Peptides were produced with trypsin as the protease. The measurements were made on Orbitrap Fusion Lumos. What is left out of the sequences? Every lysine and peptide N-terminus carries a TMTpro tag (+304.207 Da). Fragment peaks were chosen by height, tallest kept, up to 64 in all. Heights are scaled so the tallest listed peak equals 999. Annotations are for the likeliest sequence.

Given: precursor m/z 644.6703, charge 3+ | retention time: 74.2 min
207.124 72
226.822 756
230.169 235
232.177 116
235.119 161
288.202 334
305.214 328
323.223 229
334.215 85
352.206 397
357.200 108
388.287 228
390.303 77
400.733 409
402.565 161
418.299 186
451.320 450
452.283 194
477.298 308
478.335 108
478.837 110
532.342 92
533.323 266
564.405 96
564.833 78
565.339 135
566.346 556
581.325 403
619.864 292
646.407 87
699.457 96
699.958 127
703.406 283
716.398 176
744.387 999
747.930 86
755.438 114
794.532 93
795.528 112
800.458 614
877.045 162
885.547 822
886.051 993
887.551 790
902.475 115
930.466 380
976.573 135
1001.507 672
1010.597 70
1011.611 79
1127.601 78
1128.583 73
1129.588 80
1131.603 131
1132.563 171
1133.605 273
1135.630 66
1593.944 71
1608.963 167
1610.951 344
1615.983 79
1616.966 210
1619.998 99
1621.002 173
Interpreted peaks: y2+ +KD = 566.346; y3+ +H = 703.406; y3++ = 352.206; y4+ +P = 800.458; y4++ = 400.733; b1+ +F = 452.283; b2+ +E = 581.325; b3+ +Y = 744.387; b4+ +W = 930.466; b5+ +A = 1001.507; a3+ = 716.398; a4+ = 902.475; whole tag = 305.214
Interpretation: FEYWAMPHKD [confident, 99%]
Chemical formula: C79[13C]14H132N16[15N]4O22S | Precursor mass error: -0.3 ppm | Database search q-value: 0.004 | Cleavage: one end was not made by the enzyme | Residues the ladder does not order: K9-D10